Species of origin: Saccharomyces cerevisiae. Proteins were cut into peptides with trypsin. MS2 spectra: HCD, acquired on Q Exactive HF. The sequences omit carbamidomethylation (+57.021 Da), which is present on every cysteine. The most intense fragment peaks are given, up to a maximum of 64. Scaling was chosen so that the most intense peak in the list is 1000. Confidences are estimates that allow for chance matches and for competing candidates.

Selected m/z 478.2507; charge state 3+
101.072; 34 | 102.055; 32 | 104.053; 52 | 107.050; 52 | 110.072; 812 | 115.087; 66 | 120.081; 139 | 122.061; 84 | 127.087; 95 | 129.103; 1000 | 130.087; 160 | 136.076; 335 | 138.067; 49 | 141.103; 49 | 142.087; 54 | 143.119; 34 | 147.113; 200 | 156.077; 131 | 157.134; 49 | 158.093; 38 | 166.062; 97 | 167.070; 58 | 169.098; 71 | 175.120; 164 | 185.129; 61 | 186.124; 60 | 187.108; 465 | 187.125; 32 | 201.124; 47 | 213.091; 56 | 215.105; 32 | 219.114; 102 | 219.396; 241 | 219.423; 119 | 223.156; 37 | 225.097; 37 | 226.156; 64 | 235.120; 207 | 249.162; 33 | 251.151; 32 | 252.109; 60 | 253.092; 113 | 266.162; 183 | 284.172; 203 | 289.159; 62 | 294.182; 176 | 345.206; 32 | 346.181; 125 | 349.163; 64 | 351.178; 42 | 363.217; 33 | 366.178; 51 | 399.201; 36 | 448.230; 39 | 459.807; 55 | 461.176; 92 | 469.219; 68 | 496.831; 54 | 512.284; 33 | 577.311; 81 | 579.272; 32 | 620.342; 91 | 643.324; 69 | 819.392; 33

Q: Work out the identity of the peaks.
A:
y1	147.113
y2	284.172
y3	399.201
y4	512.284
y5	643.324
b2	215.105
b5	577.311
b5(2+)	289.159
b6(2+)	346.181
y1-18	129.103
y1-17	130.087
y2-18	266.162
a2	187.108
PHN internal	349.163
HNV internal	351.178
KPH internal	363.217
IDH internal	366.178
PHNV internal	448.230
PHNVM internal	579.272
imm(M)	104.053
imm(H)	110.072

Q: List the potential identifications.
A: DVKPHNVMIDHK
Confidence: secure